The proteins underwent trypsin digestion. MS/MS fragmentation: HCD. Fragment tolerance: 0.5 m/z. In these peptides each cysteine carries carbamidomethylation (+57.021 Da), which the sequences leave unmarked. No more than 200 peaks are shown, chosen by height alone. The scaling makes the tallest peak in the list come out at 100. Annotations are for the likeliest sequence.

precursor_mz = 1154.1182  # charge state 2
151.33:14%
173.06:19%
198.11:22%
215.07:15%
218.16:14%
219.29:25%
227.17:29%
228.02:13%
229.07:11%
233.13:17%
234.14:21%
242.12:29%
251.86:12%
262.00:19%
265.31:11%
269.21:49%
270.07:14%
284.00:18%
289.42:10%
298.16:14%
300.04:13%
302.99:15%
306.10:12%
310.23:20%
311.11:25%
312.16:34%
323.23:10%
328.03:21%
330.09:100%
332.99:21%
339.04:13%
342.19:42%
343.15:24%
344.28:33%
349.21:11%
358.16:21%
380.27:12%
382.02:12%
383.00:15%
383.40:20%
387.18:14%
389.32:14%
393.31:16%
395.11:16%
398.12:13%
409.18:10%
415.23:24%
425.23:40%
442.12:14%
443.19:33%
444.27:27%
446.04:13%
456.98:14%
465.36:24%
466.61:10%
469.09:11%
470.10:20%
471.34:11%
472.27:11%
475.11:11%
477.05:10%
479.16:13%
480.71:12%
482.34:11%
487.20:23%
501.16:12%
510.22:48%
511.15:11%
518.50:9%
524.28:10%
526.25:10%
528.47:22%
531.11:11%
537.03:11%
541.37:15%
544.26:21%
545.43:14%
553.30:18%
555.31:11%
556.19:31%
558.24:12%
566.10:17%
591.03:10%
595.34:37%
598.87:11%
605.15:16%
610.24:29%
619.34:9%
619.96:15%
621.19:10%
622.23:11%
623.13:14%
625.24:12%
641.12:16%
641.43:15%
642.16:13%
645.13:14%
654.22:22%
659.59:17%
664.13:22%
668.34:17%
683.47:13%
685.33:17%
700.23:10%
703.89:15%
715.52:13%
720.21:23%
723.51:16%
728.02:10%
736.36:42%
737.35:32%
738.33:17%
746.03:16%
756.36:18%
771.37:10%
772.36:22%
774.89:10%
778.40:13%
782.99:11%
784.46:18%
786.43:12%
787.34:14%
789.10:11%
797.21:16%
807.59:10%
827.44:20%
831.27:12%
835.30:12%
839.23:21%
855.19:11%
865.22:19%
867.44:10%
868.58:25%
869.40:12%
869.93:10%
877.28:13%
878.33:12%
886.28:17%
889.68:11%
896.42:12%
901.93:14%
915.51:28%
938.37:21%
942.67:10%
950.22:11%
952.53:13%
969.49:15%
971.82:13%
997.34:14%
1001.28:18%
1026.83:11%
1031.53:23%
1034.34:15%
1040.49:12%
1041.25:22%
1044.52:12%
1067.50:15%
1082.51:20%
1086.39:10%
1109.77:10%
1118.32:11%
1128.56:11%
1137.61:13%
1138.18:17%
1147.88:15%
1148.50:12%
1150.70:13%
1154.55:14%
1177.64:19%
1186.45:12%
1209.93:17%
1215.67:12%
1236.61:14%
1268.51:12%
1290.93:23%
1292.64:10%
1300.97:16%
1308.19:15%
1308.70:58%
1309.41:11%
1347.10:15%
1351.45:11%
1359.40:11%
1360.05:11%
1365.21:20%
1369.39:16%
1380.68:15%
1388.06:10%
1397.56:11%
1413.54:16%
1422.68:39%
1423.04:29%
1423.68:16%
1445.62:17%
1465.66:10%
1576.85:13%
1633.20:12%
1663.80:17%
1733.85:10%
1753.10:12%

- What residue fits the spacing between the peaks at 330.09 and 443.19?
  Measured gap 113.10 versus residue mass 113.08: a match to leucine or isoleucine (L/I).

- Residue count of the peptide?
  A total of 20 residues.

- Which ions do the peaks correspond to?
  b3 = 330.09 | y11 = 1308.70 | y2 = 269.21 | b4-H2O = 425.23 | y12 = 1422.68 | y5 = 595.34 | b3-H2O = 312.16 | b4 = 443.19 | b5 = 556.19 | y7 = 868.58 | a4 = 415.23 | b7 = 772.36 | y9 = 1082.51 | b2 = 215.07 | y3 = 383.00 | y7 13C = 869.40 | y4 = 482.34 | b8-H2O = 867.44

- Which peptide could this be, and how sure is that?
  ITDLITDLNPETILCLVNHI [0.99]